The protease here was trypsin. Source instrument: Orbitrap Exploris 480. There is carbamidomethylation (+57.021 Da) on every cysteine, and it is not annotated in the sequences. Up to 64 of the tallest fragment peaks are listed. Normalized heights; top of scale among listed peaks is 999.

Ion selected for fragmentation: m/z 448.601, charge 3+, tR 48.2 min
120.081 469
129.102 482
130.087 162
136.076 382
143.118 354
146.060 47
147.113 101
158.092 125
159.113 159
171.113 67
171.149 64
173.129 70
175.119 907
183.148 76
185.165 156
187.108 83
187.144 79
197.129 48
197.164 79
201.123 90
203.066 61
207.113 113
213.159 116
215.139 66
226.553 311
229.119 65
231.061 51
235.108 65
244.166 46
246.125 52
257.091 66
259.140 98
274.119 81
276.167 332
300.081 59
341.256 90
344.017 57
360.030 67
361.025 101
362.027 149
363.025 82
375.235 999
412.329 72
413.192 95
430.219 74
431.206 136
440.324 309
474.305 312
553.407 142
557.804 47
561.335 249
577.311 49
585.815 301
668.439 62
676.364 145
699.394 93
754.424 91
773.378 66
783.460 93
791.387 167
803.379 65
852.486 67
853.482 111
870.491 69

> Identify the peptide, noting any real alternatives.
KVLVIDDSVVTR [confident]

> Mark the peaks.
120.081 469 n/a
129.102 482 n/a
130.087 162 n/a
136.076 382 n/a
143.118 354 n/a
146.060 47 n/a
147.113 101 n/a
158.092 125 y1-NH3
159.113 159 internal-SV-CO
171.113 67 n/a
171.149 64 n/a
173.129 70 internal-VT-CO
175.119 907 y1
183.148 76 n/a
185.165 156 internal-VL-CO
187.108 83 internal-SV
187.144 79 n/a
197.129 48 n/a
197.164 79 n/a
201.123 90 internal-VT
203.066 61 internal-DS
207.113 113 n/a
213.159 116 internal-VL
215.139 66 n/a
226.553 311 n/a
229.119 65 internal-ID
231.061 51 internal-DD
235.108 65 n/a
244.166 46 n/a
246.125 52 n/a
257.091 66 n/a
259.140 98 y2-NH3
274.119 81 n/a
276.167 332 y2
300.081 59 n/a
341.256 90 b3
344.017 57 n/a
360.030 67 n/a
361.025 101 n/a
362.027 149 n/a
363.025 82 n/a
375.235 999 y3
412.329 72 a4
413.192 95 n/a
430.219 74 n/a
431.206 136 n/a
440.324 309 b4
474.305 312 y4
553.407 142 b5
557.804 47 n/a
561.335 249 y5
577.311 49 n/a
585.815 301 n/a
668.439 62 b6
676.364 145 y6
699.394 93 n/a
754.424 91 n/a
773.378 66 y7-H2O
783.460 93 b7
791.387 167 y7
803.379 65 n/a
852.486 67 b8-H2O
853.482 111 n/a
870.491 69 b8